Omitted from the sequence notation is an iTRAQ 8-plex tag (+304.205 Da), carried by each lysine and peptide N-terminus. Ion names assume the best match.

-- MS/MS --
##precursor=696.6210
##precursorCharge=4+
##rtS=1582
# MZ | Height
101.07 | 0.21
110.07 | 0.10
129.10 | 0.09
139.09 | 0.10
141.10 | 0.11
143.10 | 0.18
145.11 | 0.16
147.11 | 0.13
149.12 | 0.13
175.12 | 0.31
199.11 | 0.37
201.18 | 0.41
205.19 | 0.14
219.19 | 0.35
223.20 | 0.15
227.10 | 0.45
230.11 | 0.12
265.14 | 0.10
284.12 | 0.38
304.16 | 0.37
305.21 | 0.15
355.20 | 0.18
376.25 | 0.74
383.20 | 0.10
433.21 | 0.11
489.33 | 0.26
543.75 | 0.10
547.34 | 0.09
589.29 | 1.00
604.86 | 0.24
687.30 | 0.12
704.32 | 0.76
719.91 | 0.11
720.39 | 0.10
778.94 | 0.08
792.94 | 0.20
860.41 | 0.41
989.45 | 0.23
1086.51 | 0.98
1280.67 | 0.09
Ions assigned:
ion	m/z
y1	175.12
y2	304.16
y3	433.21
y5	589.29
y6	704.32
y8	860.41
y9	989.45
y10	1086.51
y10++	543.75
b1	376.25
b2	489.33
b5++	547.34
b6++	604.86
b9++	792.94
y6-NH3	687.30
b8-H2O++	719.91
int. PE-CO	199.11
int. PE	227.10
int. TQ	230.11
int. PEG	284.12
int. PEGV	383.20
Imm-Q	101.07
intact tag	305.21
Candidate: AIGKDDFTQIPEGVN(deam)GVEER
Reliability: secure, 99%
Chemical formula: C107[13C]14H195N31[15N]2O41; Backbone bonds with an ion: 13 of 19; Organism: Acanthochromis polyacanthus; Precursor neutral mass: 2782.455 Da

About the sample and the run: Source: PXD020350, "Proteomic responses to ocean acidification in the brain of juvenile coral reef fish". Species: Acanthochromis polyacanthus. Sample details: material: whole brain; time: juvenile, 5 weeks old; extract: protein, tryptic peptides, SCX fractionated; mixed channels: control and elevated CO2 (short-term, long-term, inter-generational) for sensitive and tolerant parental phenotypes. enzyme=trypsin. Instrument: Q Exactive HF.